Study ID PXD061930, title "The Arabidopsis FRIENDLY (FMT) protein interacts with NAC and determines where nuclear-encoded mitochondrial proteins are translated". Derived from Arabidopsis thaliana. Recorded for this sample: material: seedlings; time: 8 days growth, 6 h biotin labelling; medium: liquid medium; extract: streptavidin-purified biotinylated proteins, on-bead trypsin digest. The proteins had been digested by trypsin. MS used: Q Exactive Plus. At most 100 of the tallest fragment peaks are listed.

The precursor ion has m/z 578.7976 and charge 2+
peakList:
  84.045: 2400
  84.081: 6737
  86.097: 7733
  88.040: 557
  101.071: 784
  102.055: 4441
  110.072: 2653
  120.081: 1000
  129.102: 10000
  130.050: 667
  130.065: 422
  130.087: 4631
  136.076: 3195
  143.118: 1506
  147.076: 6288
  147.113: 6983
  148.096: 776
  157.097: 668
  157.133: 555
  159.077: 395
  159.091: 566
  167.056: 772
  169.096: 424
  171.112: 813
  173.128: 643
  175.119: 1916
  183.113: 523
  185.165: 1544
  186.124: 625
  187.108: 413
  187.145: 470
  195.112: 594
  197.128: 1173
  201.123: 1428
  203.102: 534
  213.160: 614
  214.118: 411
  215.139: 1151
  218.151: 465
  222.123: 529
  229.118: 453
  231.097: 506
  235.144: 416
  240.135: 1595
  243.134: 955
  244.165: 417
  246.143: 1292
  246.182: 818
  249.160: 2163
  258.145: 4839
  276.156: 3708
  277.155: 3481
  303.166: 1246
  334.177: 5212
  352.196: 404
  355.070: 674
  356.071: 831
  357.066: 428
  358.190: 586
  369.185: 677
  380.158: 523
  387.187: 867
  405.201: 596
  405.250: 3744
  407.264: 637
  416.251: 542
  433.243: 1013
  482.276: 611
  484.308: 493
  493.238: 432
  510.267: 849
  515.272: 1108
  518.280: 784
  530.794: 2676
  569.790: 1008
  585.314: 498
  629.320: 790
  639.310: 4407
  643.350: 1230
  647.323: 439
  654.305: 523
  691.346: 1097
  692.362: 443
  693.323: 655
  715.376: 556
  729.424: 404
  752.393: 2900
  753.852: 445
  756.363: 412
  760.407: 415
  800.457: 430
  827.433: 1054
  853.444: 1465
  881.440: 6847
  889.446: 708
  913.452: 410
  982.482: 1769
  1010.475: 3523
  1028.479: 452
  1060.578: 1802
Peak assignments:
- y1 +K, 147.113
- y2 +E, 276.156
- y3 +E, 405.201
- y4 +L, 518.280
- y5 +E, 647.323
- y6 +I, 760.407
- y7 +E, 889.446
- b4, 510.267
- b5 +E, 639.310
- b6 +L, 752.393
- b7 +E, 881.440
- b8 +E, 1010.475
- y1-H2O, 129.102
- y1-NH3, 130.087
- y2-H2O, 258.145
- y3-H2O, 387.187
- y5-H2O, 629.320
- b3-NH3, 380.158
- b4-NH3, 493.238
- a1, 84.045
- a3, 369.185
- a4, 482.276
- a7, 853.444
- a8, 982.482
- precursor-H2O^2+, 569.790
- imm. K-NH3, 84.081
- imm. L/I, 86.097
- imm. Q, 101.071
- imm. E, 102.055
Peptide: (pyro)-QREIELEEK [99%]
Theoretical neutral mass: 1155.5772 Da | Precursor error: +3.0 ppm | Explained intensity: 52% | Cleavages seen: 7 of 8 | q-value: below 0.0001 | Measured neutral mass: 1155.581 Da | Order not shown by the fragments: Q1-R2